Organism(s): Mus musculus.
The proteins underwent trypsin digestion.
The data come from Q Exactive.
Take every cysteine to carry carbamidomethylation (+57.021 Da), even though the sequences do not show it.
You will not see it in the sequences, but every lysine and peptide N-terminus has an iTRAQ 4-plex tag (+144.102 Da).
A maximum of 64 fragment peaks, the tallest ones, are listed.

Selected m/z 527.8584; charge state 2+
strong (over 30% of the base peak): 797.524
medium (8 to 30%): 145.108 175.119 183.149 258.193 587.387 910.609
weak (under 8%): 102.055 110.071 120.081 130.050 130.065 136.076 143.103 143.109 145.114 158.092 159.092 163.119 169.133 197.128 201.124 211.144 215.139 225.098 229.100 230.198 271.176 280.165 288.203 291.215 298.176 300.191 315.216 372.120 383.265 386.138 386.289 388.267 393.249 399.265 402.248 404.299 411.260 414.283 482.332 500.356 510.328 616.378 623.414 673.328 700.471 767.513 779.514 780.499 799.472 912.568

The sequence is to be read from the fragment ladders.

The precursor at m/z 527.8584, charge 2+, has a neutral mass of 1053.702 Da.

Take water plus a proton (19.018) as the start and read the y series from the C-terminus:
y1 175.119: +156.101 = R
y2 288.203: +113.084 = L/I
y4 500.356: +212.153 = perhaps L/I + V (order unknown)
y5 587.387: +87.031 = S
y6 700.471: +113.084 = L/I
y7 797.524: +97.053 = P
Difference between MH+ and the last y ion: 257.19 = L/I with the terminal +144.10

b ladder as read from the N-terminus, with a proton (1.007) as the base:
b1 258.193: +257.186 = L/I with the terminal +144.10
b(n) 767.513: +509.320 = an open gap
MH+ minus water minus the last b ion: 269.19 = perhaps L/I + R (order unknown)

That gives LPLS[gap 212.153]LR; these steps do not settle the rest. L = Leu or Ile.

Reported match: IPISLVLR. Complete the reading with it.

LV weighs 212.152, for the gap of 212.153.
Its calculated mass is 1053.703 Da, and the precursor gives 1053.702.

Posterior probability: 0.99
Peak assignments: 145.108 whole tag, 158.092 y1-NH3, 175.119 y1, 183.149 internal PI-CO, 201.124 internal IS, 211.144 internal PI, 230.198 a1, 258.193 b1, 271.176 y2-NH3, 280.165 internal PIS-H2O, 288.203 y2, 298.176 internal PIS, 300.191 internal SLV, 399.265 y7++, 411.260 internal PISL, 500.356 y4, 510.328 internal PISLV, 587.387 y5, 623.414 internal PISLVL, 700.471 y6, 767.513 b6, 779.514 y7-H2O, 780.499 y7-NH3, 797.524 y7